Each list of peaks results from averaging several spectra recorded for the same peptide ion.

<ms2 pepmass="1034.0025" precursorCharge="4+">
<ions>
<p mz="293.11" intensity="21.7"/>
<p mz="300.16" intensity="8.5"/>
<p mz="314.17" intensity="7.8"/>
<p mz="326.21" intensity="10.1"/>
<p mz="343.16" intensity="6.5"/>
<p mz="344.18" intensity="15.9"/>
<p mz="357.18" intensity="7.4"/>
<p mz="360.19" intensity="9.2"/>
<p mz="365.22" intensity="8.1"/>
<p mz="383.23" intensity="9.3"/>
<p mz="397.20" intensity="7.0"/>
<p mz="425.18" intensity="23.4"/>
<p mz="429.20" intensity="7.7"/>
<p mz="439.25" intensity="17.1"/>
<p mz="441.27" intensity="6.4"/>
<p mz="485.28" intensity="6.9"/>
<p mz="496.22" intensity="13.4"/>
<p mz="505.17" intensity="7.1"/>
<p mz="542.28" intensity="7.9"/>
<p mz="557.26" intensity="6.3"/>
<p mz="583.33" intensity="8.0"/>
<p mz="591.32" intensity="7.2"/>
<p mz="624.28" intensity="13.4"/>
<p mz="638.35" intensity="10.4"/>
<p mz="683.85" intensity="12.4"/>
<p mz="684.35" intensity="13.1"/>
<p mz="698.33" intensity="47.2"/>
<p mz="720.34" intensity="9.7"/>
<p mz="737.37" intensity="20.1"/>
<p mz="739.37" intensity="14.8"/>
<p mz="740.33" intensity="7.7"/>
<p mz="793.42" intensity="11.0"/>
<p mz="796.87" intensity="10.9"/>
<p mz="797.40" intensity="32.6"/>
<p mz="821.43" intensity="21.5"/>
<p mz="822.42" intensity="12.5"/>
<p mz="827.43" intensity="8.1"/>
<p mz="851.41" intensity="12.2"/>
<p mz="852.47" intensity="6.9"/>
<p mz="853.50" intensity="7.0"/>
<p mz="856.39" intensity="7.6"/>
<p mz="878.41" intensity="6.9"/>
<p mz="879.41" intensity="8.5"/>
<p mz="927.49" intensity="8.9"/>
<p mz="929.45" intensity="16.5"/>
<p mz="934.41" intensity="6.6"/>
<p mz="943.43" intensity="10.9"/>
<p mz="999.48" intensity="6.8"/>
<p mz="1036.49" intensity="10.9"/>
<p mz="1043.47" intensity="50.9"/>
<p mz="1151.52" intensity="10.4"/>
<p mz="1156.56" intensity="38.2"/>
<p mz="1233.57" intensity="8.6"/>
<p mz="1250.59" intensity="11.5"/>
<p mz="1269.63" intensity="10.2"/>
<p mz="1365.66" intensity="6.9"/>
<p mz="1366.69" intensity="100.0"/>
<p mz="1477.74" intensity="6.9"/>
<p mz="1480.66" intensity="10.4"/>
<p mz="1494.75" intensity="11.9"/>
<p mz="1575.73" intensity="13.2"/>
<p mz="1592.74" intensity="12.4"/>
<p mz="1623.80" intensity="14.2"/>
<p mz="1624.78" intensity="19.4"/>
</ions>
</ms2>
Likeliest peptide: NYFAQLNGQDVN[Deamidated]DLYELVLAEVEQPLLDMVMQYTR
Probability correct: 0.95
Modifications: deamidation on N12
Species: Escherichia coli
Residues the ladder does not order: N1-F3, G8-Q9, N12-D13, L14-V22, D28-M29, M31-R35
Annotation:
698.33,y5
797.40,y6
1043.47,y8
1156.56,y9
1269.63,y10
1366.69,y11
683.85,y11++
1494.75,y12
1623.80,y13
425.18,b3
496.22,b4
624.28,b5
737.37,b6
851.41,b7
1036.49,b9
1151.52,b10
1250.59,b11
1480.66,b13
1477.74,y12-NH3
739.37,y12-NH3++
720.34,b6-NH3
1233.57,b11-NH3
1575.73,b14-H2O
293.11,int. YE
300.16,int. AEV
314.17,int. LAE
343.16,int. QDV
357.18,int. VEQ
429.20,int. AEVE
684.35,y11++ isotope
1624.78,y13 isotope

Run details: Sample: Escherichia coli. Fragmentation technique: HCD.